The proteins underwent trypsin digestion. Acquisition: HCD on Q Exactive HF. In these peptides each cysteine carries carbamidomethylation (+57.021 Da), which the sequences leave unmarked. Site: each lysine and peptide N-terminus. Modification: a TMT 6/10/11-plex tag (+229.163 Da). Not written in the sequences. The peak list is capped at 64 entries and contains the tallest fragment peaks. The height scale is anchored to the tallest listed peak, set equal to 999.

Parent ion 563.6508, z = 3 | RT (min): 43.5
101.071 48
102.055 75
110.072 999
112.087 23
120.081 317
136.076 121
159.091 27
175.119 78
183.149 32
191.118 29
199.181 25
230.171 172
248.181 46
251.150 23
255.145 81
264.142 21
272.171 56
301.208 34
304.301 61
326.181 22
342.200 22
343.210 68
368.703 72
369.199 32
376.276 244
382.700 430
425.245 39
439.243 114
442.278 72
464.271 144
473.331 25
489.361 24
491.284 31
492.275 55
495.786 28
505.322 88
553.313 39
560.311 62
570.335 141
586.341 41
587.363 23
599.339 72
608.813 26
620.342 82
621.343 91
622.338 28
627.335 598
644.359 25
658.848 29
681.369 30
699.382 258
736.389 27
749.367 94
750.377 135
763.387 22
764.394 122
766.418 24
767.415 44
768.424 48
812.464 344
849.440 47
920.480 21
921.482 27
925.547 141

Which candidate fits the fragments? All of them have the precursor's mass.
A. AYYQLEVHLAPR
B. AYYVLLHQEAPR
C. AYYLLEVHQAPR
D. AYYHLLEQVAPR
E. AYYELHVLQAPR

D (AYYHLLEQVAPR). Matches among the b and y ions: 6 for A, 6 for B, 6 for C, 16 for D and 6 for E.

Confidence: 99%
Assignments: 175.119: y1 | 272.171: y2 | 343.210: y3 | 442.278: y4 | 570.335: y5 | 699.382: y6 | 812.464: y7 | 925.547: y8 | 301.208: b1 | 464.271: b2 | 627.335: b3 | 764.394: b4 | 382.700: b4(2+) | 439.243: b5(2+) | 495.786: b6(2+) | 560.311: b7(2+) | 255.145: y2-NH3 | 326.181: y3-NH3 | 553.313: y5-NH3 | 681.369: y6-H2O | 599.339: a3 | 251.150: int. HL | 101.071: Imm-Q | 102.055: Imm-E | 110.072: Imm-H | 112.087: Imm-R-NH3 | 136.076: Imm-Y | 230.171: whole tag